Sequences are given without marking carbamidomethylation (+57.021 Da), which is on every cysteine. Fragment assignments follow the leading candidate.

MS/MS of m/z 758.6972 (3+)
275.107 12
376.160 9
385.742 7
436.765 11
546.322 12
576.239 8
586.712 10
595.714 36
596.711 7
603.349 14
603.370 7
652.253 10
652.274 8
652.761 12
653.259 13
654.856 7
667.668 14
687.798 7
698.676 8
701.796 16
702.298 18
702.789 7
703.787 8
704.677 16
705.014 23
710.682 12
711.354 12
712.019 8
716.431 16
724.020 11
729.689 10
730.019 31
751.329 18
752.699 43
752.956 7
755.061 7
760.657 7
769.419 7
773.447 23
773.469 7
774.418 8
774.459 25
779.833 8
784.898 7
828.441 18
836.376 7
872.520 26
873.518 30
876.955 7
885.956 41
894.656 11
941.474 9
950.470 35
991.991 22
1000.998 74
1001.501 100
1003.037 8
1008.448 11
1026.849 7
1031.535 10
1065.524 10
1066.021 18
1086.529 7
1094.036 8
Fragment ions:
546.322	y5
603.349	y6
716.431	y7
773.447	y8
872.520	y9
436.765	y9^2
654.856	y13^2
828.441	y16^2
885.956	y17^2
950.470	y18^2
1000.998	y19^2
667.668	y19^3
1065.524	y20^2
710.682	y20^3
1094.036	y21^2
729.689	y21^3
876.955	y17-H2O^2
941.474	y18-H2O^2
991.991	y19-H2O^2
752.699	precursor-H2O^3
1001.501	y19^2+i
1066.021	y20^2+i
Top candidate: SGETEDSFIADLVVGLGTGQIK and a calcium ion in place of two protons (+37.947 Da), position not fixed by the fragments
Probability: 90%
Observed mass: 2273.070 Da

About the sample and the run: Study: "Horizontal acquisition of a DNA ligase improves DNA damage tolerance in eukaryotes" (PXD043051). Sample from Adineta vaga. Proteolysis: trypsin. The mass spectrometer was timsTOF Pro.